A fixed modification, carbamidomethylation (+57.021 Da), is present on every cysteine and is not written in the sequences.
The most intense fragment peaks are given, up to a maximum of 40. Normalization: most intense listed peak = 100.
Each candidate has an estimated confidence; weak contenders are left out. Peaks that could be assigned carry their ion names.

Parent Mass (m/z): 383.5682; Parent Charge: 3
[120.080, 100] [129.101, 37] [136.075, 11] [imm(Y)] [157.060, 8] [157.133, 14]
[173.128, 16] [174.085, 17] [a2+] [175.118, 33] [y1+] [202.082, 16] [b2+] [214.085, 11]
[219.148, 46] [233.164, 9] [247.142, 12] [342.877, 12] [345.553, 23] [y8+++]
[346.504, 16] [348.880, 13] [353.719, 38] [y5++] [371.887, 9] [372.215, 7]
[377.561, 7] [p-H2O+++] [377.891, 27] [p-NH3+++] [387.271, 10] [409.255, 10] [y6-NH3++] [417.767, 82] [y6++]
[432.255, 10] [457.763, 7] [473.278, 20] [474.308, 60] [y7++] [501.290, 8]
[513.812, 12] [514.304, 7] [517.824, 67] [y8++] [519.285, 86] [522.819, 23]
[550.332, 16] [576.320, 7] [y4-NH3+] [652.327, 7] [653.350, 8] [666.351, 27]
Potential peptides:
1) NSIKLYVRR, 99%
Mods: none
Theoretical neutral mass: 1147.6826 Da
Precursor error: +0.2 ppm
Share of listed intensity explained: 42%
Bonds covered: 5 of 8
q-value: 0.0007
Protein match: Heat shock protein 90 (hsp-90, Q18688)
Species: Caenorhabditis elegans

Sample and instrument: The sample derives from Caenorhabditis elegans. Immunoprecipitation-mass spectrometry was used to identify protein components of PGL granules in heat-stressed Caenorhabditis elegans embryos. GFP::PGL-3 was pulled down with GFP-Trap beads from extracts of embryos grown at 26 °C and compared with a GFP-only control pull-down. Recorded for this sample: material: embryos; treatment: heat stress (26 °C); extract: GFP-Trap immunoprecipitation. Proteolytic enzyme: trypsin. The instrument was Orbitrap Exploris 480, and the fragmentation method was HCD.